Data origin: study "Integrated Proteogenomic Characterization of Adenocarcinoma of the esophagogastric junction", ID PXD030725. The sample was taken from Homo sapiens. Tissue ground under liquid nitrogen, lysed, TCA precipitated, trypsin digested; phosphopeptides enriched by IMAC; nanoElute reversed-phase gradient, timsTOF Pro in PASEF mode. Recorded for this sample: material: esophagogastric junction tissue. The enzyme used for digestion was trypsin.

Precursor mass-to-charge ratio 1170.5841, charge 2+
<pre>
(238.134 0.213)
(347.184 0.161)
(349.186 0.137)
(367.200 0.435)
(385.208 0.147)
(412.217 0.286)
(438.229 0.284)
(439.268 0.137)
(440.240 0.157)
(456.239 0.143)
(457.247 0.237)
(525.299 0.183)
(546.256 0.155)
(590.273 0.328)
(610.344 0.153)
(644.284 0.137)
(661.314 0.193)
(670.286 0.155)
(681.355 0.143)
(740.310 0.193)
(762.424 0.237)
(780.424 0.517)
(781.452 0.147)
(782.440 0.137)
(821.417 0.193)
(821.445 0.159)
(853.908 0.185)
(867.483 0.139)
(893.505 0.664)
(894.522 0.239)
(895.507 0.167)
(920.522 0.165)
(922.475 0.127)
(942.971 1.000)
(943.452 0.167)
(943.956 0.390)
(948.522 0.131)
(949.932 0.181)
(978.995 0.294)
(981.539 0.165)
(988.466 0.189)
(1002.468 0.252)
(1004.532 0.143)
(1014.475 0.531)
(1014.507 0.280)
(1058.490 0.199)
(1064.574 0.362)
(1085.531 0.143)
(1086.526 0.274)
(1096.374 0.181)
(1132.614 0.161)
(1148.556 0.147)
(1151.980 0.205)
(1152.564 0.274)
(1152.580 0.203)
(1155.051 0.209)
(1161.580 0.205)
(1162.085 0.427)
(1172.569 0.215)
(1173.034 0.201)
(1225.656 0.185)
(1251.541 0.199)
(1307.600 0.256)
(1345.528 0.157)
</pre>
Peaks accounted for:
* 590.273 = y5+
* 661.314 = y6+ +A
* 988.466 = y9+ +AQQ
* 1085.531 = y10+ +P
* 1172.569 = y11+ +S
* 942.971 = y18++
* 385.208 = b4+
* 456.239 = b5+ +A
* 681.355 = b7+ +PQ
* 780.424 = b8+ +V
* 893.505 = b9+ +L
* 644.284 = y6-NH3+
* 821.417 = y16-H2O++
* 367.200 = b4-H2O+
* 438.229 = b5-H2O+
* 762.424 = b8-H2O+
* 1064.574 = b11-NH3+
* 1161.580 = precursor-H2O++
* 1162.085 = precursor-NH3++
* 525.299 = int. PQVLS
Potential peptides:
1. (+26)-LGSTAPQVLSTSSPAQQAENEAK (tentative)
Neutral mass: 2339.154 Da